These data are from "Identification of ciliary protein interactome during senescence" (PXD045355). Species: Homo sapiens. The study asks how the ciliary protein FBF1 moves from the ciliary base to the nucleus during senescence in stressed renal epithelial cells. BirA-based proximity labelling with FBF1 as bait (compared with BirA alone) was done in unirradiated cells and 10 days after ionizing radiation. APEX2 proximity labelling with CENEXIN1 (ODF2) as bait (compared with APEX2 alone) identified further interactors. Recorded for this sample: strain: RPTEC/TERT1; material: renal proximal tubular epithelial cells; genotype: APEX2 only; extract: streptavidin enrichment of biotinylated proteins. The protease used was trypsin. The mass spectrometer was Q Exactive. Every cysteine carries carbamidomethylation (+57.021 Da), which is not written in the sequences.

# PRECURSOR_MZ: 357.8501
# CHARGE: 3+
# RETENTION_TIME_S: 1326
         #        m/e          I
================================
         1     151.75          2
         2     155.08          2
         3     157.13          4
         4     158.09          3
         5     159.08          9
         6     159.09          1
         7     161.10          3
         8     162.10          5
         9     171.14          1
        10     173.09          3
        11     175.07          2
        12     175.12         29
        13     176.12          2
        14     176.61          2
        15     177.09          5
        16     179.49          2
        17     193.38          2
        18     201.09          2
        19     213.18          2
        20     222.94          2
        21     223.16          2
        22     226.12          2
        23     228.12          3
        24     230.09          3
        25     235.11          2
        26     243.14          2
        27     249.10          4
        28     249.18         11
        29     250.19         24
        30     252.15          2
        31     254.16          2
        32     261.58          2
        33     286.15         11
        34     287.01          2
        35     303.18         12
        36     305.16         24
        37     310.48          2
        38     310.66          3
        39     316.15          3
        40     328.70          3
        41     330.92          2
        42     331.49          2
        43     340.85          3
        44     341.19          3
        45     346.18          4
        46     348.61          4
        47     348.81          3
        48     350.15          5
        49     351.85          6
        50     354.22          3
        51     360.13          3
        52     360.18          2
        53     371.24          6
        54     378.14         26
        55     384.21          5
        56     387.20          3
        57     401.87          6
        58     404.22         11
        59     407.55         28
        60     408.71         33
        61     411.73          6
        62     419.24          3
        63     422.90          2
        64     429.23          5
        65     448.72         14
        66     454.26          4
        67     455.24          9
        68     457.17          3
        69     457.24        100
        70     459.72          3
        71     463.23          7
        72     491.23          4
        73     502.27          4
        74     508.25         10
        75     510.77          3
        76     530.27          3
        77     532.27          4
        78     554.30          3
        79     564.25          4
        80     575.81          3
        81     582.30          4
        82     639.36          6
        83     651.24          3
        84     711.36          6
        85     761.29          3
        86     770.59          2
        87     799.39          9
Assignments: 175.12 is y1, 371.24 is y3, 328.70 is y5^2+, 408.71 is y6^2+, 457.24 is y7^2+, 305.16 is y7^3+, 159.08 is b2, 158.09 is y1-NH3, 354.22 is y3-NH3, 639.36 is y5-NH3, 799.39 is y6-NH3, 448.72 is y7-NH3^2+, 351.85 is precursor-H2O^3+
Potential peptides:
1) GTPCERPVR, confident
Chemical formula: C43H74N16O14S; Calculated monoisotopic mass: 1070.5291 Da; Explained intensity: 42%; Backbone bonds with an ion: 5 of 8; Source protein: Choline-phosphate cytidylyltransferase A (PCYT1A, P49585); Species: Homo sapiens; Precursor neutral mass: 1070.528 Da; Residues the ladder does not order: G1-T2, E5-R6, P7-V8